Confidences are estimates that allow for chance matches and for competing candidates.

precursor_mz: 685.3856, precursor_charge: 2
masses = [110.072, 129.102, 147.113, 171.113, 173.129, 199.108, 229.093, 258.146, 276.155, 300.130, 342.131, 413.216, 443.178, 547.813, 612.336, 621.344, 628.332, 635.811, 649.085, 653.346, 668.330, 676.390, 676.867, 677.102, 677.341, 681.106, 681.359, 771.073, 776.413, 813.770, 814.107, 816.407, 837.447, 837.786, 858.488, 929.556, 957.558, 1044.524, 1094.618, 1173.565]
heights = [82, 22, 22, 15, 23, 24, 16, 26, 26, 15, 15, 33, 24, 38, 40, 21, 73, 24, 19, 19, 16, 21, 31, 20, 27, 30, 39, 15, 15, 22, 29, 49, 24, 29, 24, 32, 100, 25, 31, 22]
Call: SIIGRTMVVHEK
Confidence: moderate
Measured neutral mass: 1368.757 Da
Fragment annotation:
ion	m/z
imm H	110.07
y1-H2O	129.10
y1	147.11
internal IG	171.11
a2	173.13
y2-H2O	258.15
y2	276.16
y3	413.22
b10²⁺	547.81
b11²⁺	612.34
parent-NH3²⁺	676.87
b8	858.49
b9	957.56
b10	1094.62

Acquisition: This one is from Mus musculus. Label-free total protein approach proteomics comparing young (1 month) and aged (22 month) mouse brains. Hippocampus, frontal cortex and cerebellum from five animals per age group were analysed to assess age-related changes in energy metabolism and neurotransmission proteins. Sample details: strain: C57BL/10J; extract: SDS lysate, MED FASP LysC and trypsin digest. The digest was prepared with trypsin. Instrument: Q Exactive HF (fragmentation by HCD).